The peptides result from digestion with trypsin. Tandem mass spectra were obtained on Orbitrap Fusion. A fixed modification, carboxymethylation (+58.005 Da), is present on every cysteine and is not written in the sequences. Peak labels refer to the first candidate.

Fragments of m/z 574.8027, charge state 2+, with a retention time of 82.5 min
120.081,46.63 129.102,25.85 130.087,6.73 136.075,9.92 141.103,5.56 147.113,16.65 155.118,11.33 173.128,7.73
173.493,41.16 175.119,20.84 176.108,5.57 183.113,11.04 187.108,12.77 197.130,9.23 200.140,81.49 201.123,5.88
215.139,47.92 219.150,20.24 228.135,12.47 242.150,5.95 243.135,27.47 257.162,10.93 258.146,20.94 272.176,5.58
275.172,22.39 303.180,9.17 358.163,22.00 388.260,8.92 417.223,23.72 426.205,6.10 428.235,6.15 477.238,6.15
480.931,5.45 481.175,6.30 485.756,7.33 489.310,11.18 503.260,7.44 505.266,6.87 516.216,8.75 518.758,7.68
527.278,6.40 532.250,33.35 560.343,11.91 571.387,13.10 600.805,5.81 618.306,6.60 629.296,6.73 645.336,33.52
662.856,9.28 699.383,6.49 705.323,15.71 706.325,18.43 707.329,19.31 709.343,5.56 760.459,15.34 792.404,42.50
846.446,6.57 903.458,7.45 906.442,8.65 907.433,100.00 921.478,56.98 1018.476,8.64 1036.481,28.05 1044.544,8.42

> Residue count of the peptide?
Peptide length = 10 residues.

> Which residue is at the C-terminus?
The residue is lysine (K).

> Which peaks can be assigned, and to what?
129.102 = y1-H2O, 130.087 = y1-NH3, 147.113 = y1, 200.140 = a2, 228.135 = b2, 257.162 = y2-H2O, 258.146 = y2-NH3, 275.172 = y2, 388.260 = y3, 489.310 = y4, 560.343 = y5, 760.459 = y7, 903.458 = y8-H2O, 921.478 = y8

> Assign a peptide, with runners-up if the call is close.
1) NICSLATIQK, probability 99%
Probably mixed in: LEDFLDNQR/2 at m/z 575.28, with 175.119 = y1, 243.135 = b2, 303.180 = y2, 358.163 = b3, 417.223 = y3, 532.250 = y4, 645.336 = y5, 792.404 = y6, 907.433 = y7, 1036.481 = y8